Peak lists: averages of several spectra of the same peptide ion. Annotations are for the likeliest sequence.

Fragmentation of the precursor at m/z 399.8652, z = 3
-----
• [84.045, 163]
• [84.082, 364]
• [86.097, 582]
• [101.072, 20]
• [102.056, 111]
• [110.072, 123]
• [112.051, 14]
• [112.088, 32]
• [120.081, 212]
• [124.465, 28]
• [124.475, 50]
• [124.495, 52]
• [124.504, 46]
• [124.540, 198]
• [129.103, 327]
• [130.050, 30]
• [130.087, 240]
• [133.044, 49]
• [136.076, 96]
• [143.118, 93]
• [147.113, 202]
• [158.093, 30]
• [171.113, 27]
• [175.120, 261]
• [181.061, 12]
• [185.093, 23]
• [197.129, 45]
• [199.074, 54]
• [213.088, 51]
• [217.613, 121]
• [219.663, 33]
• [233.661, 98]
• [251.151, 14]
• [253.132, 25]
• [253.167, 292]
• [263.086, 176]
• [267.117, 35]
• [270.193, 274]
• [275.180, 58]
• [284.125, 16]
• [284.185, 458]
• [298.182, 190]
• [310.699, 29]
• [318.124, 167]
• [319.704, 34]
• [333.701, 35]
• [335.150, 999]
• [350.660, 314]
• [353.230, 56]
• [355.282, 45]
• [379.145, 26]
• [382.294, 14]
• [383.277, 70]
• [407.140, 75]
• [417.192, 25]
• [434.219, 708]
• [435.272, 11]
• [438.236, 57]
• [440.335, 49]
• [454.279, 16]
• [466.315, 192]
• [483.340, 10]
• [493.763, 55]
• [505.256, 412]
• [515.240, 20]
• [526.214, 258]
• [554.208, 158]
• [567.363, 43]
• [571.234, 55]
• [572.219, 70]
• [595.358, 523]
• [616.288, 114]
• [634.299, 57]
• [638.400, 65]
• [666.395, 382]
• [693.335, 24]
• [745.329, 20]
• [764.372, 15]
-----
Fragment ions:
y1: 175.120
y2: 335.150
y3: 434.219
y3^2+: 217.613
y4: 505.256
y4^2+: 253.132
y5: 634.299
b2: 270.193
b3: 383.277
b5: 693.335
b6: 764.372
y1-NH3: 158.093
y2-NH3: 318.124
y3-NH3: 417.192
y5-H2O: 616.288
y8-H3PO4^2+: 493.763
b2-NH3: 253.167
b4-H3PO4: 466.315
b4-H3PO4^2+: 233.661
b5-H3PO4: 595.358
b5-H3PO4^2+: 298.182
b6-H3PO4: 666.395
b6-H3PO4^2+: 333.701
a3: 355.282
internal AV-CO: 143.118
internal AV: 171.113
Imm-E-H2O: 84.045
Imm-L/I: 86.097
Imm-E: 102.056
Imm-R-NH3: 112.088
Imm-C(cam): 133.044
Ranked matches:
* LRIT[Phospho]EAVC[Carbamidomethyl]R (prob. 99%)
Modifications: phosphorylation on T4 and carbamidomethylation on C8
Formula: C46H85N16O17PS
Calculated monoisotopic mass: 1196.5737 Da
Matched intensity: 59%
Protein: Pyruvate kinase I (pykF, P0AD61)
Location: 352-360
Protein's organism: Escherichia coli

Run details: The sample was obtained from Escherichia coli. Note that fragmentation was by HCD.